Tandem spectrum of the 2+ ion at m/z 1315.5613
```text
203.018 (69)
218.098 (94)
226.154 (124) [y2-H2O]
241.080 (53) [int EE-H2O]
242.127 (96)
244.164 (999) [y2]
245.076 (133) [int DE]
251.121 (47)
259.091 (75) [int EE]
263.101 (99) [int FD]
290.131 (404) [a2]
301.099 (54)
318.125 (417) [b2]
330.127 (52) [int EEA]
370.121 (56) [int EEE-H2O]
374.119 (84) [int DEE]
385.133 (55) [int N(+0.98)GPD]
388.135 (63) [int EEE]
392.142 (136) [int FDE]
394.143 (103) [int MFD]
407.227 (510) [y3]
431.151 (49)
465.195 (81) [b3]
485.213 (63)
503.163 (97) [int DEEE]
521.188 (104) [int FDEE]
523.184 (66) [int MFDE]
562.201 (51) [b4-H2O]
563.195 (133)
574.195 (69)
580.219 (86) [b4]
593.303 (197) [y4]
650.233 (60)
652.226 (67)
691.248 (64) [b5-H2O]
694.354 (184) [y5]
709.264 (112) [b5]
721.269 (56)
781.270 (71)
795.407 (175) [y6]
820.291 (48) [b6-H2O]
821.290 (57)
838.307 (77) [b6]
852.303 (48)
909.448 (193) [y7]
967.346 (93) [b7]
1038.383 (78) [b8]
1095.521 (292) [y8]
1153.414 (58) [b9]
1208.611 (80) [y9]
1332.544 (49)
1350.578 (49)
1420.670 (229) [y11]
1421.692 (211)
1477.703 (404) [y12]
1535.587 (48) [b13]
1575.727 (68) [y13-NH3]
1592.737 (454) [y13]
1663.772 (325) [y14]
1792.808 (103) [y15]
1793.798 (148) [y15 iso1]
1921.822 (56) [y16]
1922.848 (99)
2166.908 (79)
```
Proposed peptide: WMFDEEEAN(+0.98)GPDIWNTTWYPK [confident]
Formula: C122H160N26O38S
Calculated monoisotopic mass: 2629.1108 Da
Share of listed intensity explained: 83%
Backbone bonds with an ion: 17 of 20
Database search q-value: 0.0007
Protein: Large ribosomal subunit protein uL13c (RPL13, Q9SYL9)
Position in protein: 74-94
Order not shown by the fragments: W1-M2, P11-D12, P20-K21

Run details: Material from Arabidopsis thaliana was analysed. The digestion used trypsin. Mass spectrometer: Q Exactive.